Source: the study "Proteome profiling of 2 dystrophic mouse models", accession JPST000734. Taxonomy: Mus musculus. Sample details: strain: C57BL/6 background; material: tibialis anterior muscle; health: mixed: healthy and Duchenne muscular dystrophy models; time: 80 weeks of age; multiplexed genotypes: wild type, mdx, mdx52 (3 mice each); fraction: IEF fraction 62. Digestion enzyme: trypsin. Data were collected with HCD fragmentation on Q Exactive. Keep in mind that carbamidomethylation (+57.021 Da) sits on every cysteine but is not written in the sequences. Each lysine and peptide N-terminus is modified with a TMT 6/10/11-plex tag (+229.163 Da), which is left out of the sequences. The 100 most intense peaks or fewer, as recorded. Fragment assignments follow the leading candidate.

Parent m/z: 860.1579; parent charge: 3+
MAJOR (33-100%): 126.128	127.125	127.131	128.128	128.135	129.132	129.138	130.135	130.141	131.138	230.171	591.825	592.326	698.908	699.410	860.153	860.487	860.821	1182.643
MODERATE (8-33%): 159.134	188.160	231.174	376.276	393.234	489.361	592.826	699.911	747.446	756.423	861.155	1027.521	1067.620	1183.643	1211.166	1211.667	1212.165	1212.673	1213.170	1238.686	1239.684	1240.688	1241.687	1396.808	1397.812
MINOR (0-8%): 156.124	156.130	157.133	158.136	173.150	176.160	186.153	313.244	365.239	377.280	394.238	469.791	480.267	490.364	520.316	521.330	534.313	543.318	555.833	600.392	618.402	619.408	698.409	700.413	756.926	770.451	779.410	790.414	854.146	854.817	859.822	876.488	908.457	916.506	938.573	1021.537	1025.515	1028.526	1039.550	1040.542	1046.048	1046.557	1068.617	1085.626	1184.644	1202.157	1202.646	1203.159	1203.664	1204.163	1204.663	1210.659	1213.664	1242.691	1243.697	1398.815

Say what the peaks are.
{"230.171": "whole tag", "130.135": "tag reporter", "127.131": "tag reporter", "698.908": "y(7) 2+", "128.135": "tag reporter", "129.138": "tag reporter", "128.128": "tag reporter", "860.487": "precursor 3+ isotope", "699.410": "y(7) 2+ isotope", "126.128": "tag reporter", "127.125": "tag reporter", "591.825": "b(6) 2+", "130.141": "tag reporter", "860.153": "precursor 3+", "129.132": "tag reporter", "860.821": "precursor 3+ 2nd isotope", "1182.643": "b(6)", "131.138": "tag reporter", "592.326": "b(6) 2+ isotope", "376.276": "y(1)", "699.911": "y(7) 2+ 2nd isotope", "1183.643": "b(6) isotope", "489.361": "y(2)", "861.155": "precursor 3+ 3rd isotope", "1396.808": "y(7)", "393.234": "b(1)", "1397.812": "y(7) isotope", "747.446": "y(4)", "592.826": "b(6) 2+ 2nd isotope", "1067.620": "b(5)", "756.423": "y(8) 2+", "231.174": "whole tag isotope", "618.402": "y(3)", "1068.617": "b(5) isotope", "1039.550": "y(6)", "377.280": "y(1) isotope", "1398.815": "y(7) 2nd isotope", "534.313": "b(5) 2+", "876.488": "y(5)", "756.926": "y(8) 2+ isotope", "490.364": "y(2) isotope", "600.392": "y(3)-H2O", "770.451": "b(7) 2+", "365.239": "a(1)", "854.146": "precursor-H2O 3+", "916.506": "b(9) 2+", "700.413": "y(7) 2+ 3rd isotope", "1184.644": "b(6) 2nd isotope", "779.410": "int. KYEE", "938.573": "b(4)", "1021.537": "y(6)-H2O", "619.408": "y(3) isotope", "469.791": "b(4) 2+", "521.330": "int. KY", "480.267": "b(2)", "394.238": "b(1) isotope"}

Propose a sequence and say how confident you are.
YSTKEDKYEEEIK, 99%

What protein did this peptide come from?
Tropomyosin beta chain (Tpm2, P58774), residues 214 to 226.

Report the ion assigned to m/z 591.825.
m/z 591.825 is identified as b(6) 2+, representing the first 6 residues (YSTKED), charge 2+.

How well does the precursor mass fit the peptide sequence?
The error is +6.6 ppm, given a calculated m/z of 860.1523.